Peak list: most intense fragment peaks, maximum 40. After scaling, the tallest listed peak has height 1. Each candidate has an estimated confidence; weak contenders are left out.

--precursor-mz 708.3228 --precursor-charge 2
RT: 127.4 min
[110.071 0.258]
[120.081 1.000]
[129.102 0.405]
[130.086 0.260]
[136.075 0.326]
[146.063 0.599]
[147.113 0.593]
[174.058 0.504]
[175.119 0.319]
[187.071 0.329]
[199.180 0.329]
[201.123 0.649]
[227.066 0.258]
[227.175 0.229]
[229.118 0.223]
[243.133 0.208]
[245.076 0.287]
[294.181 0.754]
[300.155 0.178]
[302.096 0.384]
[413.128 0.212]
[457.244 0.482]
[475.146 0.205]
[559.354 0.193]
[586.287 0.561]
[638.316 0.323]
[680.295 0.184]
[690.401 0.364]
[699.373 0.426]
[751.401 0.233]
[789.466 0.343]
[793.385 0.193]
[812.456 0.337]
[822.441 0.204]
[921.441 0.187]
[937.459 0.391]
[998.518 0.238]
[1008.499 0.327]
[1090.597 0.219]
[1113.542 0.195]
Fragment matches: y1 +K (147.113), y2 +F (294.181), y3 +Y (457.244), y4 +E (586.287), y5 +I (699.373), y6 +L (812.456), y8 +GE (998.518), y9 +D (1113.542), b1 +(ac)-M (174.058), b4 +EDG (475.146), y1-H2O (129.102), y1-NH3 (130.086), a1 (146.063), int. GE (187.071), int. LI-CO (199.180), int. ED-H2O (227.066), int. LI (227.175), int. EL (243.133), int. ED (245.076), int. GEL (300.155), int. EDG (302.096), imm. F (120.081), imm. Y (136.075)
Proposed peptide: (ac)-MEDGELIEYFK
Match confidence: confident
PTMs: acetylation on the N-terminus; Theoretical neutral mass: 1414.6326 Da; Precursor error: -1.1 ppm; Share of listed intensity explained: 65%; Bond coverage: 10 of 10; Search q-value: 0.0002

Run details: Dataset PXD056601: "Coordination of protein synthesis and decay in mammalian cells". Source organism: Mus musculus. enzyme=trypsin. Instrument: Orbitrap Exploris 480; fragmentation: HCD.